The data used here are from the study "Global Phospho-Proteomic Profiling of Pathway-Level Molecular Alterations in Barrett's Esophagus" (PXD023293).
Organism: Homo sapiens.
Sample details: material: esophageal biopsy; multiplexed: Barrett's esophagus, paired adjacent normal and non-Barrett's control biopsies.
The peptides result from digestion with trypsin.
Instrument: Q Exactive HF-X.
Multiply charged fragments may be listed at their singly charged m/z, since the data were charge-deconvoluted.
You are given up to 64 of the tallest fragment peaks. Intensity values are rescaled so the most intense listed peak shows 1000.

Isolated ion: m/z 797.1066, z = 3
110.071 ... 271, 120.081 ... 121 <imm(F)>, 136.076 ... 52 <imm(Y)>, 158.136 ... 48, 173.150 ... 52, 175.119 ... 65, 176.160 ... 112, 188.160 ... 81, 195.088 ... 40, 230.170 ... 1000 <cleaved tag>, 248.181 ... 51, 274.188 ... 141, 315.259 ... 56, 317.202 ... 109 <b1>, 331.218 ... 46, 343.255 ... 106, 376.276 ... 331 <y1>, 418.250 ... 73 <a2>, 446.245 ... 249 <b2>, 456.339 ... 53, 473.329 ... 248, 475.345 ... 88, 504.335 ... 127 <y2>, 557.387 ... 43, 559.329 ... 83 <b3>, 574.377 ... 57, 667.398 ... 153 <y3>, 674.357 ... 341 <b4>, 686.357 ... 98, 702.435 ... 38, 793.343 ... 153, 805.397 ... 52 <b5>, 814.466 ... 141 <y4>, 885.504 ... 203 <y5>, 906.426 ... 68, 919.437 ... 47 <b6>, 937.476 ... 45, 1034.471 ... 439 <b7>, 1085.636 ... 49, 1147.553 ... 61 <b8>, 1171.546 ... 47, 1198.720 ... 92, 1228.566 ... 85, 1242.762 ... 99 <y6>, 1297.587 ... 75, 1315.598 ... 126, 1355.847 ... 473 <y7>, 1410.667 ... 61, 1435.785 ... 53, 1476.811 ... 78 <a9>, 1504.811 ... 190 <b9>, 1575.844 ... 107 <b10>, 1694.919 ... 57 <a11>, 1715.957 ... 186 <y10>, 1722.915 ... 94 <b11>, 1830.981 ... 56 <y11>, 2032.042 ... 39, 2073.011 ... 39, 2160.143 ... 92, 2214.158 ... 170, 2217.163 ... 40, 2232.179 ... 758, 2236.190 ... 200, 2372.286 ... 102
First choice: (tmt)-SEIDMNDIK(tmt)AFYQK(tmt) - 99%
PTMs: a TMT 6/10/11-plex tag on the N-terminus, a TMT 6/10/11-plex tag on K9 and a TMT 6/10/11-plex tag on K14; Chemical formula: C99[13C]12H176N21[15N]3O31S; Intensity explained: 55%; Backbone bonds with an ion: 13 of 13; Protein: Annexin A1 (ANXA1, P04083); Protein positions: 304-317; Taxon: Homo sapiens; Precursor neutral mass: 2388.298 Da